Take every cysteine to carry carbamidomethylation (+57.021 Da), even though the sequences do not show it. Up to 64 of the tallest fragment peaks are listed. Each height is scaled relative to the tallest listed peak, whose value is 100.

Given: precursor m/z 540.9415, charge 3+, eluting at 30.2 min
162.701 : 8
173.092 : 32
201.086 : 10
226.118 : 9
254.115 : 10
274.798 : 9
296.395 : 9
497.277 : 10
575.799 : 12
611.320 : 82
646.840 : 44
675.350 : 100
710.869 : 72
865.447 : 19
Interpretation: EAAGAAERPAAEQPPR (confidence 0.90)
Modifications: none
Calculated monoisotopic mass: 1619.8016 Da
Error: +0.7 ppm
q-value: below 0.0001
Source protein: Copper-containing nitrite reductase (CHLRE_08g360550v5, A0A2K3DGH0)
Protein positions: 186-201
Protein's organism: Chlamydomonas reinhardtii
Observed mass: 1619.803 Da
Order not fixed by the main ion series: E1-A2, E7-R8, P9-E12, Q13-R16
Peak labels:
497.28	y4
865.45	y8
575.80	y10 2+
611.32	y11 2+
646.84	y12 2+
675.35	y13 2+
710.87	y14 2+
201.09	b2
254.12	b3-H2O
173.09	a2
226.12	int QP

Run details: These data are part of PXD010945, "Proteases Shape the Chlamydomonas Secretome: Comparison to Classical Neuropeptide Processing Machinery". The sample material stems from Chlamydomonas reinhardtii. Sample conditions: material: soluble secretome of mating gametes; extract: SDS-PAGE gel slice, tryptic digest. The proteins underwent trypsin digestion. Mass spectrometer: Orbitrap Fusion.